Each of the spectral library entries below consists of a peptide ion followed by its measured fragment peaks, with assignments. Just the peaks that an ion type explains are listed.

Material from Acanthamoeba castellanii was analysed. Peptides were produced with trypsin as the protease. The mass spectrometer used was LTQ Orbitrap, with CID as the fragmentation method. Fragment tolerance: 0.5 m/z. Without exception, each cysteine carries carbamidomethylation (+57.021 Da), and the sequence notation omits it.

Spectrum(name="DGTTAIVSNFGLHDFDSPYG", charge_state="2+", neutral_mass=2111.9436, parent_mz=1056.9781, x=[336.2,423.3,424.4,428.2,658.5,727.6,831.5,889.8,937.5,989.6,1006.7,1007.7,1019.8,1107.6,1176.8,1368.8,1369.7,1437.8,1455.8,1456.8,1554.9,1555.8,1575.9,1690.9,1691.9,1759.9,1760.9,1762.0,1777.8], intensity=[334,345,130,113,137,113,581,342,184,202,386,152,633,411,135,285,124,144,1000,618,180,157,224,643,628,112,193,111,741], annotation=["y3","y4","y4 iso1","b5-H2O","b7","b8-H2O","a9","b17(2+)","y8","b10-NH3","b10","b10 iso1","b19(2+)","y10","b12","y12","y12 iso1","y13-H2O","y13","y13 iso1","y14","y14 iso1","b15","b16","b16 iso1","b17-H2O","b17-NH3","b17-NH3 iso1","b17"])
Posterior probability: 99%